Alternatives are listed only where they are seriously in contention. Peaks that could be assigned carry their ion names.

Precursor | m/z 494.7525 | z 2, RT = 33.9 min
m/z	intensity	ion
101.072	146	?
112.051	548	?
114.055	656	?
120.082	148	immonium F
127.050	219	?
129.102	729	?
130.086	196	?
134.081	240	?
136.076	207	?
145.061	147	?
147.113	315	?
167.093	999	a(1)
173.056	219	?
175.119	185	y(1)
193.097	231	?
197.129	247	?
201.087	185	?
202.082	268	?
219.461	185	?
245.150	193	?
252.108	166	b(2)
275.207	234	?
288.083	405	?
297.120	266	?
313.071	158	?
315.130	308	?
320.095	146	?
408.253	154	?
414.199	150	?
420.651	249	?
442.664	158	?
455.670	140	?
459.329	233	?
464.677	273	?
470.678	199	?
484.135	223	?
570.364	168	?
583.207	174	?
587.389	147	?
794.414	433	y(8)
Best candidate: H(+57.02)GAISSGFR - less likely
Neutral mass: 987.490 Da

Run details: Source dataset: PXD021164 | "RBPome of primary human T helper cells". The sample was prepared from Homo sapiens. Sample conditions: material: CD4+ T helper cells (TH0 culture); treatment: UV crosslinking; extract: oligo-dT RNA interactome capture eluate, RNase treated. The peptides result from digestion with trypsin. Tandem mass spectra were obtained on Q Exactive HF by means of HCD fragmentation.